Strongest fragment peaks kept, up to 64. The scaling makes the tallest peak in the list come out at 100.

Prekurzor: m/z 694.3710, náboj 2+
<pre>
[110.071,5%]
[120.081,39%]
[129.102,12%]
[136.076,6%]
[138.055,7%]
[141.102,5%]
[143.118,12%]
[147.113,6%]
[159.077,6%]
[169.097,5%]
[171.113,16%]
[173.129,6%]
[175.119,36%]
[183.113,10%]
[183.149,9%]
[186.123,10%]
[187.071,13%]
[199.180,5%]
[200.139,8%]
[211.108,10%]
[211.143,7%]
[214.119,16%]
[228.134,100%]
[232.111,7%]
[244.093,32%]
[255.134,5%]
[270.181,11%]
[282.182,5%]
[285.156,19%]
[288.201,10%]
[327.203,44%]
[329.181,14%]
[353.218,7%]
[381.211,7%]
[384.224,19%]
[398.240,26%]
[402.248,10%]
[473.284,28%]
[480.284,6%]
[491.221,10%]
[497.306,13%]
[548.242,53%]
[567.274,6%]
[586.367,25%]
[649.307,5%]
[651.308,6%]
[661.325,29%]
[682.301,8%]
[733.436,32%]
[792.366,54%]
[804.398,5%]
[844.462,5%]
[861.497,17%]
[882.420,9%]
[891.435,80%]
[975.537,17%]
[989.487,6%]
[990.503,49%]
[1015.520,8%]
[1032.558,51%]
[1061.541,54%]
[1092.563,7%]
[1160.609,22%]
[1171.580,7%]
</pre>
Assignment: INVAVVMLGSNDR
Estimated confidence: high
Could also be: -
PTMs: none | Elemental formula: C58H102N18O19S | Monoisotopic mass: 1386.7289 Da | Cleavages seen: 9 of 12 | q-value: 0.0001 | Observed mass: 1386.727 Da
Ion assignments:
143.118 → int VA-CO
171.113 → int VA
175.119 → y1
186.123 → int NV-CO
200.139 → a2
211.108 → b2-NH3
214.119 → int NV
228.134 → b2
270.181 → int VAV
285.156 → int NVA
327.203 → b3
381.211 → b4-NH3
384.224 → int NVAV
398.240 → b4
480.284 → b5-NH3
491.221 → y4
497.306 → b5
548.242 → y5
661.325 → y6
792.366 → y7
891.435 → y8
990.503 → y9
1061.541 → y10
1160.609 → y11
Probably co-isolated: GEGLGNQFLANIR, 2+, precursor 694.87. Ions: b2 187.071, b3 244.093, y2 288.201, y3 402.248, y4 473.284, y5 586.367, y6 733.436, y7 861.497, y8 975.537, y9 1032.558

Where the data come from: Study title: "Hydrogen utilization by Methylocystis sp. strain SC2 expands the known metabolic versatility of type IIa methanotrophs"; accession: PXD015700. Taxon: Methylocystis hydrogenophila. The sample: strain: SC2; material: cells. The peptides result from digestion with trypsin. Mass spectrometer: Q Exactive.